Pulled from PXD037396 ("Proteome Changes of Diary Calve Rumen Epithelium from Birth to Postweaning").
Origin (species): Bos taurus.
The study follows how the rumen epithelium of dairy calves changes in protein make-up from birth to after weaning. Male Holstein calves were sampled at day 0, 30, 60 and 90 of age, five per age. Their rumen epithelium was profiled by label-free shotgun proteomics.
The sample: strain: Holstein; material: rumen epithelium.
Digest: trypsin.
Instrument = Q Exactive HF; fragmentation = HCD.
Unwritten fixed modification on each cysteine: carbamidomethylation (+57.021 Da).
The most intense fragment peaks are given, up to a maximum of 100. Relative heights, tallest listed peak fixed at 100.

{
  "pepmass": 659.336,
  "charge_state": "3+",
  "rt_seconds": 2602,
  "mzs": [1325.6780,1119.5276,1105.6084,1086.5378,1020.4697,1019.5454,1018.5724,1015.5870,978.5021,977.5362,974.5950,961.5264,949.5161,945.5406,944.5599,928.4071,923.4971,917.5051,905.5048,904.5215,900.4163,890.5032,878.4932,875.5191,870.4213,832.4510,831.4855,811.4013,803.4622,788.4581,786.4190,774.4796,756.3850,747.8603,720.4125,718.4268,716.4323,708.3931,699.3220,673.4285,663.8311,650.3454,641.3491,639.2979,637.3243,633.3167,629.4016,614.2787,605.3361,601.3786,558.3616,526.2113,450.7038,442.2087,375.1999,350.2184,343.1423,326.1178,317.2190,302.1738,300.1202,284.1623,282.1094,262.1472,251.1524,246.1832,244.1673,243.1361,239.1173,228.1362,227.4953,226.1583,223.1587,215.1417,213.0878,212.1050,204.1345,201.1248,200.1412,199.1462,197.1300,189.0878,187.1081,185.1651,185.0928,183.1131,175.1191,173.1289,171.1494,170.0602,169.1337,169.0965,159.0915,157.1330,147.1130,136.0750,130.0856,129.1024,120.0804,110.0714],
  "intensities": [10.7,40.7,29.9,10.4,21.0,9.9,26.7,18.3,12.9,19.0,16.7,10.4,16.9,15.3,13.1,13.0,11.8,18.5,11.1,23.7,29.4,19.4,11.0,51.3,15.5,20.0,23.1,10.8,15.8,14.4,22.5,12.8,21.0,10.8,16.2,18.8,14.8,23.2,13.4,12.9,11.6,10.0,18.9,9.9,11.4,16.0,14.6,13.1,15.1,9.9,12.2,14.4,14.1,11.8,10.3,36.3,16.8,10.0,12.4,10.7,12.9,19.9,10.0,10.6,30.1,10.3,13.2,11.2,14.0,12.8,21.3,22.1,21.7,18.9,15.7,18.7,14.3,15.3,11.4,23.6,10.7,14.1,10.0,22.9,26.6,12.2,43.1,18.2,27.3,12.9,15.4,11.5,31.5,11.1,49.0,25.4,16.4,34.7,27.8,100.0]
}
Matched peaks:
110.0714,immonium H
120.0804,immonium F
129.1024,y1-H2O
130.0856,y1-NH3
147.1130,y1
200.1412,y2-H2O
201.1248,y2-NH3
450.7038,b7(2+)
526.2113,b4
558.3616,y5
629.4016,y6
639.2979,b5
716.4323,y7
803.4622,y8
890.5032,y9
900.4163,b7
977.5362,y10
Rank 1: ICDHLFNVSSSSALNLAK (very high, 99%)
PTMs: only the fixed ones; Calculated monoisotopic mass: 1974.9833 Da; Matched intensity: 23%; Bonds covered: 10 of 17; Source protein: Double-stranded RNA-specific adenosine deaminase (ADAR, A0AAA9S255); Protein positions: 327-344; Precursor neutral mass: 1974.986 Da; Stretches of unproven order: I1-H4, F6-N7, L14-A17